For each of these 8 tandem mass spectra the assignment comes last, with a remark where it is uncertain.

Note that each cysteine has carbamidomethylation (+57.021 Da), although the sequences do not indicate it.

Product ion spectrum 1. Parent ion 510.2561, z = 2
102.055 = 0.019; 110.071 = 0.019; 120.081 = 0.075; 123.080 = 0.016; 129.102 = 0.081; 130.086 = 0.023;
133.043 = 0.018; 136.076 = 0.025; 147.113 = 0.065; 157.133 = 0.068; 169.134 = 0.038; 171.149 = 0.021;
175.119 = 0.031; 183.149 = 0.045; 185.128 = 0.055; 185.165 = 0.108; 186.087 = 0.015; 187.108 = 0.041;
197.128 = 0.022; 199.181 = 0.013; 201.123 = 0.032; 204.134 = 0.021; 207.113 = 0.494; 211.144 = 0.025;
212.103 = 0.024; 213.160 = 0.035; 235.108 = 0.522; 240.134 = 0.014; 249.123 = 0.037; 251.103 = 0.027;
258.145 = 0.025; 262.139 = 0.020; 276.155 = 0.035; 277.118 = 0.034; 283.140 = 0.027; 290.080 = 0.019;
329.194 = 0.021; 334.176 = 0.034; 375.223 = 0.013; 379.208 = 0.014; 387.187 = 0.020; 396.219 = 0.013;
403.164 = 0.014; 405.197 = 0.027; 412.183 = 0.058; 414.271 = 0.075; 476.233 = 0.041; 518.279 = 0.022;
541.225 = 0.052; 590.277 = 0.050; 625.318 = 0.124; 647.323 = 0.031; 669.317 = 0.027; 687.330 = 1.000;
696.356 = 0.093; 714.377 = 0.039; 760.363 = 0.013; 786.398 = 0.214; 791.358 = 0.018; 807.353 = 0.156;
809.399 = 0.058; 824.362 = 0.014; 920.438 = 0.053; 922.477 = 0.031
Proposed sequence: VLCEIEEK, high, 90%
Cleavages seen: 7 of 7
Precursor neutral mass: 1018.498 Da
Fragment matches:
102.055 = 0.019 <imm(E)>; 110.071 = 0.019 <unassigned>; 120.081 = 0.075 <unassigned>; 123.080 = 0.016 <unassigned>; 129.102 = 0.081 <y1-H2O>; 130.086 = 0.023 <y1-NH3>;
133.043 = 0.018 <imm(C(cam))>; 136.076 = 0.025 <unassigned>; 147.113 = 0.065 <y1>; 157.133 = 0.068 <unassigned>; 169.134 = 0.038 <unassigned>; 171.149 = 0.021 <unassigned>;
175.119 = 0.031 <unassigned>; 183.149 = 0.045 <unassigned>; 185.128 = 0.055 <unassigned>; 185.165 = 0.108 <a2>; 186.087 = 0.015 <unassigned>; 187.108 = 0.041 <unassigned>;
197.128 = 0.022 <unassigned>; 199.181 = 0.013 <unassigned>; 201.123 = 0.032 <unassigned>; 204.134 = 0.021 <unassigned>; 207.113 = 0.494 <unassigned>; 211.144 = 0.025 <unassigned>;
212.103 = 0.024 <unassigned>; 213.160 = 0.035 <b2>; 235.108 = 0.522 <unassigned>; 240.134 = 0.014 <unassigned>; 249.123 = 0.037 <unassigned>; 251.103 = 0.027 <unassigned>;
258.145 = 0.025 <y2-H2O>; 262.139 = 0.020 <unassigned>; 276.155 = 0.035 <y2>; 277.118 = 0.034 <unassigned>; 283.140 = 0.027 <unassigned>; 290.080 = 0.019 <unassigned>;
329.194 = 0.021 <unassigned>; 334.176 = 0.034 <unassigned>; 375.223 = 0.013 <unassigned>; 379.208 = 0.014 <unassigned>; 387.187 = 0.020 <y3-H2O>; 396.219 = 0.013 <unassigned>;
403.164 = 0.014 <unassigned>; 405.197 = 0.027 <y3>; 412.183 = 0.058 <unassigned>; 414.271 = 0.075 <unassigned>; 476.233 = 0.041 <unassigned>; 518.279 = 0.022 <y4>;
541.225 = 0.052 <unassigned>; 590.277 = 0.050 <unassigned>; 625.318 = 0.124 <unassigned>; 647.323 = 0.031 <y5>; 669.317 = 0.027 <unassigned>; 687.330 = 1.000 <unassigned>;
696.356 = 0.093 <unassigned>; 714.377 = 0.039 <unassigned>; 760.363 = 0.013 <unassigned>; 786.398 = 0.214 <unassigned>; 791.358 = 0.018 <unassigned>; 807.353 = 0.156 <y6>;
809.399 = 0.058 <unassigned>; 824.362 = 0.014 <unassigned>; 920.438 = 0.053 <y7>; 922.477 = 0.031 <unassigned>

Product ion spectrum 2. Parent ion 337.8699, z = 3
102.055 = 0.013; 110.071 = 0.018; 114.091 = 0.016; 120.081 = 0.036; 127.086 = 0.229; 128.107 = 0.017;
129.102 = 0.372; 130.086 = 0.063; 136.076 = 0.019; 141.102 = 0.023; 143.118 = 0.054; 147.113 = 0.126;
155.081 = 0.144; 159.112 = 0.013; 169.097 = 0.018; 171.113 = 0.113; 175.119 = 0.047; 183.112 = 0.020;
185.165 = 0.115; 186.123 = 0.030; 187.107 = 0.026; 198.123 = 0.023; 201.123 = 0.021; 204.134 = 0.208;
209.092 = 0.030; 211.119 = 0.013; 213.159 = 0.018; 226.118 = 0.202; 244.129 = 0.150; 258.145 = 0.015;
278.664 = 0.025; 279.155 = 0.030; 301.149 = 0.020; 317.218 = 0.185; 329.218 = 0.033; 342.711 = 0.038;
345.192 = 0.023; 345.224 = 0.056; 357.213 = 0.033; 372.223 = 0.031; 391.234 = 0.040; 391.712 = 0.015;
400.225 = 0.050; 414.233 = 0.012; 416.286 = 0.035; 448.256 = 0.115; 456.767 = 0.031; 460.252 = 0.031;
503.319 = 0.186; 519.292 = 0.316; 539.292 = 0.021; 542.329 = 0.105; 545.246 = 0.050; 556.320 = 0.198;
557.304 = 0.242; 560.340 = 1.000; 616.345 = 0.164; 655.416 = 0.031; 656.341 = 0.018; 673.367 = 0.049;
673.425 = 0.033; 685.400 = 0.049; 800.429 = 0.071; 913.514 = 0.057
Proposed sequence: IVQSSRPPK, moderate, 80%
Precursor neutral mass: 1010.588 Da
Fragment matches:
102.055 = 0.013 <unassigned>; 110.071 = 0.018 <unassigned>; 114.091 = 0.016 <unassigned>; 120.081 = 0.036 <unassigned>; 127.086 = 0.229 <unassigned>; 128.107 = 0.017 <unassigned>;
129.102 = 0.372 <y1-H2O>; 130.086 = 0.063 <y1-NH3>; 136.076 = 0.019 <unassigned>; 141.102 = 0.023 <unassigned>; 143.118 = 0.054 <unassigned>; 147.113 = 0.126 <y1>;
155.081 = 0.144 <unassigned>; 159.112 = 0.013 <unassigned>; 169.097 = 0.018 <unassigned>; 171.113 = 0.113 <y3++>; 175.119 = 0.047 <unassigned>; 183.112 = 0.020 <unassigned>;
185.165 = 0.115 <a2>; 186.123 = 0.030 <unassigned>; 187.107 = 0.026 <unassigned>; 198.123 = 0.023 <unassigned>; 201.123 = 0.021 <unassigned>; 204.134 = 0.208 <unassigned>;
209.092 = 0.030 <unassigned>; 211.119 = 0.013 <unassigned>; 213.159 = 0.018 <b2>; 226.118 = 0.202 <unassigned>; 244.129 = 0.150 <unassigned>; 258.145 = 0.015 <unassigned>;
278.664 = 0.025 <unassigned>; 279.155 = 0.030 <unassigned>; 301.149 = 0.020 <unassigned>; 317.218 = 0.185 <unassigned>; 329.218 = 0.033 <unassigned>; 342.711 = 0.038 <unassigned>;
345.192 = 0.023 <unassigned>; 345.224 = 0.056 <unassigned>; 357.213 = 0.033 <unassigned>; 372.223 = 0.031 <unassigned>; 391.234 = 0.040 <unassigned>; 391.712 = 0.015 <y7-NH3++>;
400.225 = 0.050 <y7++>; 414.233 = 0.012 <unassigned>; 416.286 = 0.035 <unassigned>; 448.256 = 0.115 <unassigned>; 456.767 = 0.031 <unassigned>; 460.252 = 0.031 <unassigned>;
503.319 = 0.186 <unassigned>; 519.292 = 0.316 <unassigned>; 539.292 = 0.021 <unassigned>; 542.329 = 0.105 <unassigned>; 545.246 = 0.050 <unassigned>; 556.320 = 0.198 <unassigned>;
557.304 = 0.242 <unassigned>; 560.340 = 1.000 <unassigned>; 616.345 = 0.164 <unassigned>; 655.416 = 0.031 <unassigned>; 656.341 = 0.018 <unassigned>; 673.367 = 0.049 <unassigned>;
673.425 = 0.033 <unassigned>; 685.400 = 0.049 <unassigned>; 800.429 = 0.071 <unassigned>; 913.514 = 0.057 <unassigned>

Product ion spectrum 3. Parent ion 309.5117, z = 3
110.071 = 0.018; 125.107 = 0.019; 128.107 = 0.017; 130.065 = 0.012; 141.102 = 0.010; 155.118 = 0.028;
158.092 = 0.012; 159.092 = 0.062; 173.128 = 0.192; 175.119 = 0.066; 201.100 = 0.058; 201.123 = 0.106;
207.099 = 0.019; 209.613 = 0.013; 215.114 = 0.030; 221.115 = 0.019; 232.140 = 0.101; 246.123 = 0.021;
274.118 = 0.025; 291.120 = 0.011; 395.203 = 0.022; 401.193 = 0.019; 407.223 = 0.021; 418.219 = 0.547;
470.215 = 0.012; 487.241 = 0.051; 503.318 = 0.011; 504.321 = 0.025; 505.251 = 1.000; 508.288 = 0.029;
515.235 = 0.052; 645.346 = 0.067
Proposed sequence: LPAHLYGR, high, 90%
Cleavages seen: 6 of 7
Precursor neutral mass: 925.513 Da
Fragment matches:
110.071 = 0.018 <imm(H)>; 125.107 = 0.019 <unassigned>; 128.107 = 0.017 <unassigned>; 130.065 = 0.012 <unassigned>; 141.102 = 0.010 <unassigned>; 155.118 = 0.028 <unassigned>;
158.092 = 0.012 <y1-NH3>; 159.092 = 0.062 <unassigned>; 173.128 = 0.192 <unassigned>; 175.119 = 0.066 <y1>; 201.100 = 0.058 <unassigned>; 201.123 = 0.106 <unassigned>;
207.099 = 0.019 <unassigned>; 209.613 = 0.013 <unassigned>; 215.114 = 0.030 <y2-NH3>; 221.115 = 0.019 <unassigned>; 232.140 = 0.101 <y2>; 246.123 = 0.021 <unassigned>;
274.118 = 0.025 <unassigned>; 291.120 = 0.011 <unassigned>; 395.203 = 0.022 <y3>; 401.193 = 0.019 <unassigned>; 407.223 = 0.021 <y7++>; 418.219 = 0.547 <unassigned>;
470.215 = 0.012 <unassigned>; 487.241 = 0.051 <unassigned>; 503.318 = 0.011 <unassigned>; 504.321 = 0.025 <unassigned>; 505.251 = 1.000 <unassigned>; 508.288 = 0.029 <y4>;
515.235 = 0.052 <unassigned>; 645.346 = 0.067 <y5>

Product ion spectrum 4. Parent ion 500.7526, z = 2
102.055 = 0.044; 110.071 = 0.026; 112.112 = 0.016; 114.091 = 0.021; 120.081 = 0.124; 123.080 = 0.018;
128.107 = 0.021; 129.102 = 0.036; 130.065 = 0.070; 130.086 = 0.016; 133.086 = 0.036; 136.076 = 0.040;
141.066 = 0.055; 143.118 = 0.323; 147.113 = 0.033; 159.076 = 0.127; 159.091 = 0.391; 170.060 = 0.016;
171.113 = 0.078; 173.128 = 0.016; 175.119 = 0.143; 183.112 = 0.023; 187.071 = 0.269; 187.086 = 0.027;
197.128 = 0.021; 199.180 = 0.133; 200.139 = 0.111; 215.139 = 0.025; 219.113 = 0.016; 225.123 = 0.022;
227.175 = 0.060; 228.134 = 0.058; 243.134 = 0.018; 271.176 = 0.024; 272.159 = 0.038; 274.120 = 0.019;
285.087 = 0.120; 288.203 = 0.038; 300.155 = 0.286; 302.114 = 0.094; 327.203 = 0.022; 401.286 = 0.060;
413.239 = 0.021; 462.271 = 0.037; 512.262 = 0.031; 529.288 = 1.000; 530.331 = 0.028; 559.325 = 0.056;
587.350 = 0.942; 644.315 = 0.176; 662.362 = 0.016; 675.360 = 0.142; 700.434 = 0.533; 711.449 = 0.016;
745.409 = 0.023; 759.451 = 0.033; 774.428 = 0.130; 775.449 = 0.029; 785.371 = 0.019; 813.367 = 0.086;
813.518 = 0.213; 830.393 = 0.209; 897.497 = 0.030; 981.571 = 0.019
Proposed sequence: GLWDPAWR, high, 95%
Cleavages seen: 4 of 7
Precursor neutral mass: 999.491 Da
Fragment matches:
102.055 = 0.044 <unassigned>; 110.071 = 0.026 <unassigned>; 112.112 = 0.016 <unassigned>; 114.091 = 0.021 <unassigned>; 120.081 = 0.124 <unassigned>; 123.080 = 0.018 <unassigned>;
128.107 = 0.021 <unassigned>; 129.102 = 0.036 <unassigned>; 130.065 = 0.070 <unassigned>; 130.086 = 0.016 <unassigned>; 133.086 = 0.036 <unassigned>; 136.076 = 0.040 <unassigned>;
141.066 = 0.055 <unassigned>; 143.118 = 0.323 <a2>; 147.113 = 0.033 <unassigned>; 159.076 = 0.127 <unassigned>; 159.091 = 0.391 <imm(W)>; 170.060 = 0.016 <unassigned>;
171.113 = 0.078 <b2>; 173.128 = 0.016 <unassigned>; 175.119 = 0.143 <y1>; 183.112 = 0.023 <unassigned>; 187.071 = 0.269 <unassigned>; 187.086 = 0.027 <unassigned>;
197.128 = 0.021 <unassigned>; 199.180 = 0.133 <unassigned>; 200.139 = 0.111 <unassigned>; 215.139 = 0.025 <unassigned>; 219.113 = 0.016 <unassigned>; 225.123 = 0.022 <unassigned>;
227.175 = 0.060 <unassigned>; 228.134 = 0.058 <unassigned>; 243.134 = 0.018 <unassigned>; 271.176 = 0.024 <unassigned>; 272.159 = 0.038 <unassigned>; 274.120 = 0.019 <unassigned>;
285.087 = 0.120 <unassigned>; 288.203 = 0.038 <unassigned>; 300.155 = 0.286 <unassigned>; 302.114 = 0.094 <unassigned>; 327.203 = 0.022 <unassigned>; 401.286 = 0.060 <unassigned>;
413.239 = 0.021 <unassigned>; 462.271 = 0.037 <unassigned>; 512.262 = 0.031 <y4-NH3>; 529.288 = 1.000 <y4>; 530.331 = 0.028 <unassigned>; 559.325 = 0.056 <unassigned>;
587.350 = 0.942 <unassigned>; 644.315 = 0.176 <y5>; 662.362 = 0.016 <unassigned>; 675.360 = 0.142 <unassigned>; 700.434 = 0.533 <unassigned>; 711.449 = 0.016 <unassigned>;
745.409 = 0.023 <unassigned>; 759.451 = 0.033 <unassigned>; 774.428 = 0.130 <unassigned>; 775.449 = 0.029 <unassigned>; 785.371 = 0.019 <unassigned>; 813.367 = 0.086 <y6-NH3>;
813.518 = 0.213 <unassigned>; 830.393 = 0.209 <y6>; 897.497 = 0.030 <unassigned>; 981.571 = 0.019 <unassigned>

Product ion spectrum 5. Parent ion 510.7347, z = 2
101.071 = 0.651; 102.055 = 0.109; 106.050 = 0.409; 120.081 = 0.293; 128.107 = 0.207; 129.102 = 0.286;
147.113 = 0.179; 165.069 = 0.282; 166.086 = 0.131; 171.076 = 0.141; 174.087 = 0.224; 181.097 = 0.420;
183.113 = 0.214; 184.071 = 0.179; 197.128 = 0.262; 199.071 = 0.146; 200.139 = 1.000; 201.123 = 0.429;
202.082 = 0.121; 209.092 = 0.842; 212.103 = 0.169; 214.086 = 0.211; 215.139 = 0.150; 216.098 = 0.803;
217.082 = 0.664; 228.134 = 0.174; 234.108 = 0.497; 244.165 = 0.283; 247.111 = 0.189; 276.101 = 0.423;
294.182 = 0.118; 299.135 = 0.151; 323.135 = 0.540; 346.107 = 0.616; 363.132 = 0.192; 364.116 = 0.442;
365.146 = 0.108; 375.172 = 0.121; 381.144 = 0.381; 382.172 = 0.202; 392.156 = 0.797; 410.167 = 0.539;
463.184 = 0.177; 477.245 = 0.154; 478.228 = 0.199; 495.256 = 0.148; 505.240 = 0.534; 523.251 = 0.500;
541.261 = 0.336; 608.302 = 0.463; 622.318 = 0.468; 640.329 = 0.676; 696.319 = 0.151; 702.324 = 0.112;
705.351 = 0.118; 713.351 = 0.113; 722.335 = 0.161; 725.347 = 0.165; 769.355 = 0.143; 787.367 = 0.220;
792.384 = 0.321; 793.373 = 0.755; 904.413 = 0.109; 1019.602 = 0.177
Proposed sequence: EPNSLVM(ox)QS, very high, 99%
Cleavages seen: 4 of 8
Precursor neutral mass: 1019.455 Da
Fragment matches:
101.071 = 0.651 <imm(Q)>; 102.055 = 0.109 <a1>; 106.050 = 0.409 <y1>; 120.081 = 0.293 <unassigned>; 128.107 = 0.207 <unassigned>; 129.102 = 0.286 <unassigned>;
147.113 = 0.179 <unassigned>; 165.069 = 0.282 <unassigned>; 166.086 = 0.131 <unassigned>; 171.076 = 0.141 <unassigned>; 174.087 = 0.224 <unassigned>; 181.097 = 0.420 <unassigned>;
183.113 = 0.214 <unassigned>; 184.071 = 0.179 <unassigned>; 197.128 = 0.262 <unassigned>; 199.071 = 0.146 <unassigned>; 200.139 = 1.000 <unassigned>; 201.123 = 0.429 <unassigned>;
202.082 = 0.121 <unassigned>; 209.092 = 0.842 <b2-H2O>; 212.103 = 0.169 <unassigned>; 214.086 = 0.211 <unassigned>; 215.139 = 0.150 <unassigned>; 216.098 = 0.803 <y2-H2O>;
217.082 = 0.664 <y2-NH3>; 228.134 = 0.174 <unassigned>; 234.108 = 0.497 <y2>; 244.165 = 0.283 <unassigned>; 247.111 = 0.189 <unassigned>; 276.101 = 0.423 <unassigned>;
294.182 = 0.118 <unassigned>; 299.135 = 0.151 <internal-PNS>; 323.135 = 0.540 <b3-H2O>; 346.107 = 0.616 <unassigned>; 363.132 = 0.192 <y3-H2O>; 364.116 = 0.442 <y3-NH3>;
365.146 = 0.108 <unassigned>; 375.172 = 0.121 <internal-VM(ox)Q>; 381.144 = 0.381 <y3>; 382.172 = 0.202 <unassigned>; 392.156 = 0.797 <unassigned>; 410.167 = 0.539 <b4-H2O>;
463.184 = 0.177 <y4-NH3>; 477.245 = 0.154 <unassigned>; 478.228 = 0.199 <unassigned>; 495.256 = 0.148 <unassigned>; 505.240 = 0.534 <unassigned>; 523.251 = 0.500 <b5-H2O>;
541.261 = 0.336 <b5>; 608.302 = 0.463 <unassigned>; 622.318 = 0.468 <b6-H2O>; 640.329 = 0.676 <b6>; 696.319 = 0.151 <unassigned>; 702.324 = 0.112 <unassigned>;
705.351 = 0.118 <unassigned>; 713.351 = 0.113 <unassigned>; 722.335 = 0.161 <unassigned>; 725.347 = 0.165 <unassigned>; 769.355 = 0.143 <b7-H2O>; 787.367 = 0.220 <b7>;
792.384 = 0.321 <unassigned>; 793.373 = 0.755 <unassigned>; 904.413 = 0.109 <unassigned>; 1019.602 = 0.177 <unassigned>

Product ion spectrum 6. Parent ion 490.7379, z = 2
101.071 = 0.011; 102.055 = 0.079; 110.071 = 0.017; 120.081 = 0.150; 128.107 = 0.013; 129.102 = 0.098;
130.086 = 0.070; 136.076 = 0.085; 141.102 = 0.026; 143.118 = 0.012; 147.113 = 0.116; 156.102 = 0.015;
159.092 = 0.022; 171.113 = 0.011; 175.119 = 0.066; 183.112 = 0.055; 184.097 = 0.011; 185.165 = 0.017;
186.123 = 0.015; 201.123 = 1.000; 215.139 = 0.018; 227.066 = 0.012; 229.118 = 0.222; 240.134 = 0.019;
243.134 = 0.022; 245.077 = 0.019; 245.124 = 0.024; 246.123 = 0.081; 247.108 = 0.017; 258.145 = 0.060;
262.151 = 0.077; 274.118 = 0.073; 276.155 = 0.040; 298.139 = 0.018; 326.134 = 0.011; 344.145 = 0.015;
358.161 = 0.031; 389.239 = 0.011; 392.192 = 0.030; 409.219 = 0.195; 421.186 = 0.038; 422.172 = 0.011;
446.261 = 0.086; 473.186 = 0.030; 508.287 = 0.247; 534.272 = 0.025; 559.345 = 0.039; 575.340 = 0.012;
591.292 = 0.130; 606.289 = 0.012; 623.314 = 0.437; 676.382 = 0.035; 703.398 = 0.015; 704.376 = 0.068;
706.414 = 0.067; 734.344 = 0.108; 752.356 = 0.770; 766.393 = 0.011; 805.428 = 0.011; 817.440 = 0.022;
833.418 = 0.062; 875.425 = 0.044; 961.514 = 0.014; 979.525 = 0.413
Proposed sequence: DLEDVFSR, very high, 99%
Cleavages seen: 6 of 7
Precursor neutral mass: 979.461 Da
Fragment matches:
101.071 = 0.011 <unassigned>; 102.055 = 0.079 <imm(E)>; 110.071 = 0.017 <unassigned>; 120.081 = 0.150 <imm(F)>; 128.107 = 0.013 <unassigned>; 129.102 = 0.098 <unassigned>;
130.086 = 0.070 <unassigned>; 136.076 = 0.085 <unassigned>; 141.102 = 0.026 <unassigned>; 143.118 = 0.012 <unassigned>; 147.113 = 0.116 <unassigned>; 156.102 = 0.015 <unassigned>;
159.092 = 0.022 <unassigned>; 171.113 = 0.011 <unassigned>; 175.119 = 0.066 <y1>; 183.112 = 0.055 <unassigned>; 184.097 = 0.011 <unassigned>; 185.165 = 0.017 <unassigned>;
186.123 = 0.015 <unassigned>; 201.123 = 1.000 <a2>; 215.139 = 0.018 <internal-LE-CO>; 227.066 = 0.012 <internal-ED-H2O>; 229.118 = 0.222 <b2>; 240.134 = 0.019 <unassigned>;
243.134 = 0.022 <internal-LE>; 245.077 = 0.019 <internal-ED>; 245.124 = 0.024 <y2-NH3>; 246.123 = 0.081 <unassigned>; 247.108 = 0.017 <unassigned>; 258.145 = 0.060 <unassigned>;
262.151 = 0.077 <y2>; 274.118 = 0.073 <unassigned>; 276.155 = 0.040 <unassigned>; 298.139 = 0.018 <unassigned>; 326.134 = 0.011 <internal-EDV-H2O>; 344.145 = 0.015 <internal-EDV>;
358.161 = 0.031 <b3>; 389.239 = 0.011 <unassigned>; 392.192 = 0.030 <y3-NH3>; 409.219 = 0.195 <y3>; 421.186 = 0.038 <unassigned>; 422.172 = 0.011 <unassigned>;
446.261 = 0.086 <unassigned>; 473.186 = 0.030 <b4>; 508.287 = 0.247 <y4>; 534.272 = 0.025 <unassigned>; 559.345 = 0.039 <unassigned>; 575.340 = 0.012 <unassigned>;
591.292 = 0.130 <unassigned>; 606.289 = 0.012 <y5-NH3>; 623.314 = 0.437 <y5>; 676.382 = 0.035 <unassigned>; 703.398 = 0.015 <unassigned>; 704.376 = 0.068 <unassigned>;
706.414 = 0.067 <unassigned>; 734.344 = 0.108 <y6-H2O>; 752.356 = 0.770 <y6>; 766.393 = 0.011 <unassigned>; 805.428 = 0.011 <unassigned>; 817.440 = 0.022 <unassigned>;
833.418 = 0.062 <unassigned>; 875.425 = 0.044 <unassigned>; 961.514 = 0.014 <unassigned>; 979.525 = 0.413 <unassigned>

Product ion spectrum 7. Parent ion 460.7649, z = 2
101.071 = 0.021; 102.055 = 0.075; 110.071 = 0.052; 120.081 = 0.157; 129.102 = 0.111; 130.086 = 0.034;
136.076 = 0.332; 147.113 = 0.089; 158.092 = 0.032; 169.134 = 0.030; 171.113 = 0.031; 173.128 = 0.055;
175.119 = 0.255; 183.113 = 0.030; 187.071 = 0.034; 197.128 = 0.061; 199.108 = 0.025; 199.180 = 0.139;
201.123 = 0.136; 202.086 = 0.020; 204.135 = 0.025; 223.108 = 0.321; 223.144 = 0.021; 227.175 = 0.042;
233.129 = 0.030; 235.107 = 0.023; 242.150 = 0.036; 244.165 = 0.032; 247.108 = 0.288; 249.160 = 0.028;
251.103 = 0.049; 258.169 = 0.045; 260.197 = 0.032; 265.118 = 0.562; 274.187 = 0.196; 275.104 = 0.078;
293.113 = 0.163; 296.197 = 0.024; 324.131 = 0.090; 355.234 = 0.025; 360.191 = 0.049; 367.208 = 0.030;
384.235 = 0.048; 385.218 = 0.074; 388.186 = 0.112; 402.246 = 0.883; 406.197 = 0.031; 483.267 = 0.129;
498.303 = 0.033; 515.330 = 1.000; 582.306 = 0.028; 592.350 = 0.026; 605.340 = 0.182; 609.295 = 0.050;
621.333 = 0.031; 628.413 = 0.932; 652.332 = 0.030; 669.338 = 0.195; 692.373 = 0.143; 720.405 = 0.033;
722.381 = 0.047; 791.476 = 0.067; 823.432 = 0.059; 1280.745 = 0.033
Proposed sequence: EYLIQVR, very high, 99%
Cleavages seen: 6 of 6
Precursor neutral mass: 919.515 Da
Fragment matches:
101.071 = 0.021 <imm(Q)>; 102.055 = 0.075 <a1>; 110.071 = 0.052 <unassigned>; 120.081 = 0.157 <unassigned>; 129.102 = 0.111 <unassigned>; 130.086 = 0.034 <unassigned>;
136.076 = 0.332 <imm(Y)>; 147.113 = 0.089 <unassigned>; 158.092 = 0.032 <y1-NH3>; 169.134 = 0.030 <unassigned>; 171.113 = 0.031 <unassigned>; 173.128 = 0.055 <unassigned>;
175.119 = 0.255 <y1>; 183.113 = 0.030 <unassigned>; 187.071 = 0.034 <unassigned>; 197.128 = 0.061 <unassigned>; 199.108 = 0.025 <unassigned>; 199.180 = 0.139 <internal-LI-CO>;
201.123 = 0.136 <unassigned>; 202.086 = 0.020 <unassigned>; 204.135 = 0.025 <unassigned>; 223.108 = 0.321 <unassigned>; 223.144 = 0.021 <unassigned>; 227.175 = 0.042 <internal-LI>;
233.129 = 0.030 <unassigned>; 235.107 = 0.023 <unassigned>; 242.150 = 0.036 <internal-IQ>; 244.165 = 0.032 <unassigned>; 247.108 = 0.288 <unassigned>; 249.160 = 0.028 <unassigned>;
251.103 = 0.049 <unassigned>; 258.169 = 0.045 <y4++>; 260.197 = 0.032 <unassigned>; 265.118 = 0.562 <a2>; 274.187 = 0.196 <y2>; 275.104 = 0.078 <b2-H2O>;
293.113 = 0.163 <b2>; 296.197 = 0.024 <unassigned>; 324.131 = 0.090 <unassigned>; 355.234 = 0.025 <internal-LIQ>; 360.191 = 0.049 <unassigned>; 367.208 = 0.030 <unassigned>;
384.235 = 0.048 <y3-H2O>; 385.218 = 0.074 <y3-NH3>; 388.186 = 0.112 <b3-H2O>; 402.246 = 0.883 <y3>; 406.197 = 0.031 <b3>; 483.267 = 0.129 <unassigned>;
498.303 = 0.033 <y4-NH3>; 515.330 = 1.000 <y4>; 582.306 = 0.028 <unassigned>; 592.350 = 0.026 <unassigned>; 605.340 = 0.182 <unassigned>; 609.295 = 0.050 <unassigned>;
621.333 = 0.031 <unassigned>; 628.413 = 0.932 <y5>; 652.332 = 0.030 <unassigned>; 669.338 = 0.195 <unassigned>; 692.373 = 0.143 <unassigned>; 720.405 = 0.033 <unassigned>;
722.381 = 0.047 <unassigned>; 791.476 = 0.067 <y6>; 823.432 = 0.059 <unassigned>; 1280.745 = 0.033 <unassigned>

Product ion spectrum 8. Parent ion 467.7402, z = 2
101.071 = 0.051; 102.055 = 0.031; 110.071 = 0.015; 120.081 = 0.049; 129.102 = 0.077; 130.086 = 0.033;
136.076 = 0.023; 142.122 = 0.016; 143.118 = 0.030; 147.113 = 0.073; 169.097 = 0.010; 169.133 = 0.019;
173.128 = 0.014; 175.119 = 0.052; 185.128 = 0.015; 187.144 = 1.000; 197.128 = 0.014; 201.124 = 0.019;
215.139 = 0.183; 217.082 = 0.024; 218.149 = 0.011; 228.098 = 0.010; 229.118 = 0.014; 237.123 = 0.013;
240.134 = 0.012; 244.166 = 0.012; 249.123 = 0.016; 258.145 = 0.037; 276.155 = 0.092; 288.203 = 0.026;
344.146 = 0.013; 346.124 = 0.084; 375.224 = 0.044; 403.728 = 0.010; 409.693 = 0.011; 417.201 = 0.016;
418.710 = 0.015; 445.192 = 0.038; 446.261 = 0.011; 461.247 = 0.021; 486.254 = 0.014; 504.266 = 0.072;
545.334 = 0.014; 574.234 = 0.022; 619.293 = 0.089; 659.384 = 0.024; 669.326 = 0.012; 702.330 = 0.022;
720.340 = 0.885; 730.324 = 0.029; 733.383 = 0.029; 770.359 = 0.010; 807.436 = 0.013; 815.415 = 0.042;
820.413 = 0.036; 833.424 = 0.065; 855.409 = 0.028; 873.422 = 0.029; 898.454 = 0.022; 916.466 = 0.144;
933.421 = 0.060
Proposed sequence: TLTDEVEK, very high, 99%
Cleavages seen: 7 of 7
Precursor neutral mass: 933.466 Da
Fragment matches:
101.071 = 0.051 <unassigned>; 102.055 = 0.031 <imm(E)>; 110.071 = 0.015 <unassigned>; 120.081 = 0.049 <unassigned>; 129.102 = 0.077 <y1-H2O>; 130.086 = 0.033 <y1-NH3>;
136.076 = 0.023 <unassigned>; 142.122 = 0.016 <unassigned>; 143.118 = 0.030 <unassigned>; 147.113 = 0.073 <y1>; 169.097 = 0.010 <unassigned>; 169.133 = 0.019 <unassigned>;
173.128 = 0.014 <unassigned>; 175.119 = 0.052 <unassigned>; 185.128 = 0.015 <unassigned>; 187.144 = 1.000 <a2>; 197.128 = 0.014 <b2-H2O>; 201.124 = 0.019 <internal-EV-CO>;
215.139 = 0.183 <b2>; 217.082 = 0.024 <internal-TD>; 218.149 = 0.011 <unassigned>; 228.098 = 0.010 <unassigned>; 229.118 = 0.014 <internal-EV>; 237.123 = 0.013 <unassigned>;
240.134 = 0.012 <unassigned>; 244.166 = 0.012 <unassigned>; 249.123 = 0.016 <unassigned>; 258.145 = 0.037 <y2-H2O>; 276.155 = 0.092 <y2>; 288.203 = 0.026 <unassigned>;
344.146 = 0.013 <internal-DEV>; 346.124 = 0.084 <internal-TDE>; 375.224 = 0.044 <y3>; 403.728 = 0.010 <unassigned>; 409.693 = 0.011 <unassigned>; 417.201 = 0.016 <unassigned>;
418.710 = 0.015 <unassigned>; 445.192 = 0.038 <internal-TDEV>; 446.261 = 0.011 <unassigned>; 461.247 = 0.021 <unassigned>; 486.254 = 0.014 <y4-H2O>; 504.266 = 0.072 <y4>;
545.334 = 0.014 <unassigned>; 574.234 = 0.022 <unassigned>; 619.293 = 0.089 <y5>; 659.384 = 0.024 <unassigned>; 669.326 = 0.012 <unassigned>; 702.330 = 0.022 <y6-H2O>;
720.340 = 0.885 <y6>; 730.324 = 0.029 <unassigned>; 733.383 = 0.029 <unassigned>; 770.359 = 0.010 <b7-H2O>; 807.436 = 0.013 <unassigned>; 815.415 = 0.042 <y7-H2O>;
820.413 = 0.036 <unassigned>; 833.424 = 0.065 <y7>; 855.409 = 0.028 <unassigned>; 873.422 = 0.029 <unassigned>; 898.454 = 0.022 <unassigned>; 916.466 = 0.144 <unassigned>;
933.421 = 0.060 <unassigned>

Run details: The biological source of the sample is Nicotiana benthamiana. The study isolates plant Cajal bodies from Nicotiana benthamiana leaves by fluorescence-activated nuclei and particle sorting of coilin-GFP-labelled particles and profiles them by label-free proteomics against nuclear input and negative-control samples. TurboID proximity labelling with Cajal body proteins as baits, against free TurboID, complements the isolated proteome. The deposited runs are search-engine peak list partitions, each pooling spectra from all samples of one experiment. Digestion enzyme: trypsin. Charge deconvolution was applied to those fragments whose charge was readable.